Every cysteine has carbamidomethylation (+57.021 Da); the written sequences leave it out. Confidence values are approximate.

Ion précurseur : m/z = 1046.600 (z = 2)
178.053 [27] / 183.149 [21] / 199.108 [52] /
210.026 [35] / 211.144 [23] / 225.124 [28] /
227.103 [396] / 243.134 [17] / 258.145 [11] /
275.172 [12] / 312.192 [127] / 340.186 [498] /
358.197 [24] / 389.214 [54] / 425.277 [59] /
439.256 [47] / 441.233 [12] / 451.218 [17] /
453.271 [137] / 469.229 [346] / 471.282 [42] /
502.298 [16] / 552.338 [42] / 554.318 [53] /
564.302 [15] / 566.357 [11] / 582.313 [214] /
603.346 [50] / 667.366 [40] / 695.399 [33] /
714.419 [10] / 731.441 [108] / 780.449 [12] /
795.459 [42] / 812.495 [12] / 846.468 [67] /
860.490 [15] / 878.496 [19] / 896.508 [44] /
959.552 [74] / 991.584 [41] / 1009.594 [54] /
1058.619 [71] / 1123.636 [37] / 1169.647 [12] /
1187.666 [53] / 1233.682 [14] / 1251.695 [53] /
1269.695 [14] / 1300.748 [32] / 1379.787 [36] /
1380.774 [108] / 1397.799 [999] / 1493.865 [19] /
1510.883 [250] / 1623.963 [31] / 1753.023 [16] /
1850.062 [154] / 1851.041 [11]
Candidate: [Acetyl]-SLPEILPLEVIDKTINQK
Conf.: 0.99
Formula: C95H162N22O30
Monoisotopic mass: 2091.1827 Da
Cleavages seen: 15 of 17
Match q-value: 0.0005
Source protein: LSM complex subunit LSM5 (LSM5, P40089)
Location: 2-19
Organism: Saccharomyces cerevisiae
Neutral mass: 2091.185 Da
Order not fixed by the main ion series: S1-L2, Q17-K18
Assignments: y2+ = 275.172 | y3+ = 389.214 | y4+ = 502.298 | y5+ = 603.346 | y6+ = 731.441 | y7+ = 846.468 | y8+ = 959.552 | y9+ = 1058.619 | y10+ = 1187.666 | y11+ = 1300.748 | y12+ = 1397.799 | y13+ = 1510.883 | y14+ = 1623.963 | y14++ = 812.495 | y15+ = 1753.023 | y16+ = 1850.062 | b2+ = 243.134 | b3+ = 340.186 | b4+ = 469.229 | b5+ = 582.313 | b6+ = 695.399 | y2-NH3+ = 258.145 | y6-NH3+ = 714.419 | y10-H2O+ = 1169.647 | y12-H2O+ = 1379.787 | y12-NH3+ = 1380.774 | y13-NH3+ = 1493.865 | b2-H2O+ = 225.124 | b4-H2O+ = 451.218 | b5-H2O+ = 564.302 | a3+ = 312.192 | a4+ = 441.233 | a5+ = 554.318 | int LP-CO = 183.149 | int PE-CO = 199.108 | int LP = 211.144 | int PE = 227.103 | int PLEV = 439.256 | int LPEI = 453.271 | int PLEVI = 552.338 | int PLEVID = 667.366

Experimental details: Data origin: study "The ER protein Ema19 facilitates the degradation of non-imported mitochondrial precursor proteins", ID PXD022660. Species in the dataset: Chlamydomonas reinhardtii and Saccharomyces cerevisiae. The sample: material: cell lysate; medium: full medium with 2% glucose; extract: GFP-Trap co-immunoprecipitation, on-bead tryptic digest. Proteins were cut into peptides with trypsin. The spectra were recorded on Q Exactive HF. Fragments with a clear isotope pattern were recalculated as singly charged ions.